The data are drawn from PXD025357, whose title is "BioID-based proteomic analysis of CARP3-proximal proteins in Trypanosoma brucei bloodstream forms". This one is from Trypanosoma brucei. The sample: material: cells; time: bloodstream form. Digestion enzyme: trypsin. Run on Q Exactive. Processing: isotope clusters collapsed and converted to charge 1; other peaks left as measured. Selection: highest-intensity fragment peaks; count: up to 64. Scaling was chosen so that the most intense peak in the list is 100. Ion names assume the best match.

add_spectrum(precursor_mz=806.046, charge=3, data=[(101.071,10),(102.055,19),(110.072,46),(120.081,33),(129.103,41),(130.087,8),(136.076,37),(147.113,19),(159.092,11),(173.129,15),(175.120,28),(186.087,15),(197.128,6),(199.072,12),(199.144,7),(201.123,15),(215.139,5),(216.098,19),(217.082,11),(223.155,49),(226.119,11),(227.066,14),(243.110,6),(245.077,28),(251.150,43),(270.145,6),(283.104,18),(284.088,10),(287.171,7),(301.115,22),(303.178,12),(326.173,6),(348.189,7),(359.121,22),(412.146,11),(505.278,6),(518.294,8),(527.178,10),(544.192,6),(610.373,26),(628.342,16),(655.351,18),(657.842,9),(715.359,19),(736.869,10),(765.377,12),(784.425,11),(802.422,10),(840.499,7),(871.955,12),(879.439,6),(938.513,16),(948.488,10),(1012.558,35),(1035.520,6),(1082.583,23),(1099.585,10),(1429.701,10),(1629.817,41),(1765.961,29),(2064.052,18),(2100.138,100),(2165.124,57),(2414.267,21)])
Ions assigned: {"immonium H": 110.072, "y1-H2O": 129.103, "y15": 1629.817, "y9": 1012.558, "immonium F": 120.081, "b2": 245.077, "y10-NH3": 1082.583, "internal DGQ": 301.115, "y1": 147.113, "y13^2": 715.359, "a1": 102.055, "y6": 655.351, "b2-H2O": 227.066, "y16^2": 871.955, "y7-H2O": 784.425, "a2": 217.082, "b4-H2O": 412.146, "b5-H2O": 527.178, "y10": 1099.585, "y13": 1429.701, "immonium Q": 101.071, "y7": 802.422, "b3-H2O": 284.088, "y12^2": 657.842, "y1-NH3": 130.087, "y5": 518.294, "y3": 348.189}
Shortlist:
- EDGQDEITVDTNSPIFHGLSNK, probability 99%
Modified residues: none
Formula: C102H158N28O40
Theoretical neutral mass: 2415.1190 Da
Cleavages seen: 12 of 21
Source protein: GMP synthase (glutamine-hydrolyzing) (Tb07.43M14.550, Q57V01)
Position in protein: 110-131
Species: Trypanosoma brucei
Stretches of unproven order: E1-D2, G3-E6, T8-V9, T11-N12, P14-I15, G18-L19, S20-N21